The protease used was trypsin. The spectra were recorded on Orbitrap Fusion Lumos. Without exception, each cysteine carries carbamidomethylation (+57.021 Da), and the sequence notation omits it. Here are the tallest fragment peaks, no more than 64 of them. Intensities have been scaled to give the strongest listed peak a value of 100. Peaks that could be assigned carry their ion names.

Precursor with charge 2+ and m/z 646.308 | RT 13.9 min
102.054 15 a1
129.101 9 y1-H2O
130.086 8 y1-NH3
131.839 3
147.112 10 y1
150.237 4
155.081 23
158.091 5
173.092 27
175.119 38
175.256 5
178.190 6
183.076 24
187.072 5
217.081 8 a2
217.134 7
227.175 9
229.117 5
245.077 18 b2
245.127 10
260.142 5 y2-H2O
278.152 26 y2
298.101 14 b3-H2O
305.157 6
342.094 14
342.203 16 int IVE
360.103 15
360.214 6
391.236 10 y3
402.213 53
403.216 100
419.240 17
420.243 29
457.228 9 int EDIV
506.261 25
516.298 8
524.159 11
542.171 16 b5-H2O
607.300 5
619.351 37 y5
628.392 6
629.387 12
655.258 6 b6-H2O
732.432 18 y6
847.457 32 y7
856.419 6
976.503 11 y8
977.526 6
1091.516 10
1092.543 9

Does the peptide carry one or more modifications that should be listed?
No, there is none to report.

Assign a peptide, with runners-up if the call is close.
  EDAEDIVEIMK (confidence 99%)

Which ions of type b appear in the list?
b2.

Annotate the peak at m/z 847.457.
m/z: 847.457 | Ion: y7 | Description: the last 7 residues (DIVEIMK), charge 1+

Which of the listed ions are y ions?
y1, y2, y3, y5, y6, y7 and y8.